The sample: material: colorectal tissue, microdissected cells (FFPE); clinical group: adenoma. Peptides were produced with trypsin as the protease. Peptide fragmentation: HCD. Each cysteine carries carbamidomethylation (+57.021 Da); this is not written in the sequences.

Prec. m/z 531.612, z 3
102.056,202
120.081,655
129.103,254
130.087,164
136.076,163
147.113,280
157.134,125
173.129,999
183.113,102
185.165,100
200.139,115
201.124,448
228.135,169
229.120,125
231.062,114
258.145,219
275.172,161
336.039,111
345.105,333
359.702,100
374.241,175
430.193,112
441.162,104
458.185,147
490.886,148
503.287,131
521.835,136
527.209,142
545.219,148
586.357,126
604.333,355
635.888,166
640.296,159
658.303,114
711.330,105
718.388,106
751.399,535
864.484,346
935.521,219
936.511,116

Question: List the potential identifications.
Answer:
  SINDN[+0.9840]IAIFTEVQK 0.95

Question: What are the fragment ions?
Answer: 147.11 y1; 275.17 y2; 374.24 y3; 503.29 y4; 604.33 y5; 751.40 y6; 864.48 y7; 935.52 y8; 201.12 b2; 430.19 b4; 545.22 b5; 658.30 b6; 129.10 y1-H2O; 130.09 y1-NH3; 258.15 y2-NH3; 183.11 b2-H2O; 527.21 b5-H2O; 640.30 b6-H2O; 711.33 b7-H2O; 173.13 a2; 200.14 int IN-CO; 228.14 int IN; 229.12 int N[+0.9840]I; 231.06 int DN[+0.9840]; 345.11 int NDN[+0.9840]; 102.06 imm. E; 120.08 imm. F

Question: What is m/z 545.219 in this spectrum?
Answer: The peak at m/z 545.219 is the ion b5, which here means the first 5 residues (SINDN), charge 1+.

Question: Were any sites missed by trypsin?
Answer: It has none.

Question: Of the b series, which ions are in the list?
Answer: b2, b4, b5 and b6.

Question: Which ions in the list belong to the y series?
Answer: y1, y2, y3, y4, y5, y6, y7 and y8.